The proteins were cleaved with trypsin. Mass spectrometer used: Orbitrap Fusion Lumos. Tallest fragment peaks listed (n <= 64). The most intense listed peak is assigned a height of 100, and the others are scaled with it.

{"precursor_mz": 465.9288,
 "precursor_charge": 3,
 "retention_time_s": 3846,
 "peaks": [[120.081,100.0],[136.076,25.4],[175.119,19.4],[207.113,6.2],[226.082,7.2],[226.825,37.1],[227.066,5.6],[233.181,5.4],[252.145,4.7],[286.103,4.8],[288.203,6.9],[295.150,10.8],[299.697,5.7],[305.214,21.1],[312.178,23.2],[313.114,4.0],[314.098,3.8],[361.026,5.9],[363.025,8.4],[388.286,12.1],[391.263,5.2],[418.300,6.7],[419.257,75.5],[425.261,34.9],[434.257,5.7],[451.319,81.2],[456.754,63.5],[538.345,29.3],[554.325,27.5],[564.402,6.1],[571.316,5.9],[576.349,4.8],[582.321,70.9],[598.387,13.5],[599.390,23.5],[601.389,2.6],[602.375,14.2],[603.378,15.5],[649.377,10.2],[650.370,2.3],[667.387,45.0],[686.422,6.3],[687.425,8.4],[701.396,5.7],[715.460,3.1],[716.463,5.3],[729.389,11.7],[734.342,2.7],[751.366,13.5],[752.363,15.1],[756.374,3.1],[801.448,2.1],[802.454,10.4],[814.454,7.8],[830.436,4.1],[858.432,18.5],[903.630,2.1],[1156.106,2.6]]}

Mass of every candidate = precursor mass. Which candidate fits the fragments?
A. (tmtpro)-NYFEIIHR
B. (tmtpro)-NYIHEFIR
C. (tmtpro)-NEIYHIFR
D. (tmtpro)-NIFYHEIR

Final answer: A, (tmtpro)-NYFEIIHR.

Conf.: 99%
Matched peaks: 120.081 Imm-F | 136.076 Imm-Y | 175.119 y1 | 295.150 y2-NH3 | 305.214 tag ion | 312.178 y2 | 391.263 a1 | 419.257 b1 | 425.261 y3 | 538.345 y4 | 554.325 a2 | 582.321 b2 | 649.377 y5-H2O | 667.387 y5 | 701.396 a3 | 729.389 b3 | 814.454 y6 | 830.436 a4 | 858.432 b4